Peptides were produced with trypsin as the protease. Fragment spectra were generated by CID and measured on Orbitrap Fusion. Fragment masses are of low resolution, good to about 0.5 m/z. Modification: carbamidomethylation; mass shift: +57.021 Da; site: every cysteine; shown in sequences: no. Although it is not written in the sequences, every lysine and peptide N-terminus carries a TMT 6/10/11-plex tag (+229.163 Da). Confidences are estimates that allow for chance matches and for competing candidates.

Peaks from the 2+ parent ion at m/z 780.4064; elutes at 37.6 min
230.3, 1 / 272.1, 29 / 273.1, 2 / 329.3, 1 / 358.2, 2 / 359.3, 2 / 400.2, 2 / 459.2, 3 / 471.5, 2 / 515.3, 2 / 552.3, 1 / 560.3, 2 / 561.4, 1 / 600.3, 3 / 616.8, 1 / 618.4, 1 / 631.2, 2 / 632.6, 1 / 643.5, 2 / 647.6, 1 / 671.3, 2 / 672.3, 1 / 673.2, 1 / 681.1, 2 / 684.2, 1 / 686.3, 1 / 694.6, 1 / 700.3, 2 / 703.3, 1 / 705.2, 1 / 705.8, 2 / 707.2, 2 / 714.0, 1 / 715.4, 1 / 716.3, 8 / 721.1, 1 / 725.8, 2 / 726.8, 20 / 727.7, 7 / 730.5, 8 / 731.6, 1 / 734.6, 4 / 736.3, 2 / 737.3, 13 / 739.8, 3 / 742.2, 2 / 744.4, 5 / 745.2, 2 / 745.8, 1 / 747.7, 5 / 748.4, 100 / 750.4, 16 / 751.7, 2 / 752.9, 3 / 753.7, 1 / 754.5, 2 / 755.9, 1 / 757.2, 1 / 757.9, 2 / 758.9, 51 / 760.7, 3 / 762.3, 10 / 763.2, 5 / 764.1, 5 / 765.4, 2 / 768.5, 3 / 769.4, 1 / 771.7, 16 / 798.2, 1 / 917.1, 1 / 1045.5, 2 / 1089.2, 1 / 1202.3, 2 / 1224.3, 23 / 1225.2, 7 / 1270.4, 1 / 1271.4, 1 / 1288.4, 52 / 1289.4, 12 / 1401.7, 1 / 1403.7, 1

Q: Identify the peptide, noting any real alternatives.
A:
1) QLEAM(+15.99)VQQDPR, probability 99%

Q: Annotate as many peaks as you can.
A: 272.1 y2; 600.3 b3; 742.2 y6; 1045.5 b7; 1288.4 b9; 1289.4 b9 isotope

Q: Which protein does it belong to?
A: Trafficking protein particle complex subunit 12 (TRAPPC12, Q8WVT3), residues 676 to 686.

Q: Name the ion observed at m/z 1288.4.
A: m/z 1288.4 = b9; the first 9 residues (QLEAMVQQD), charge 1+.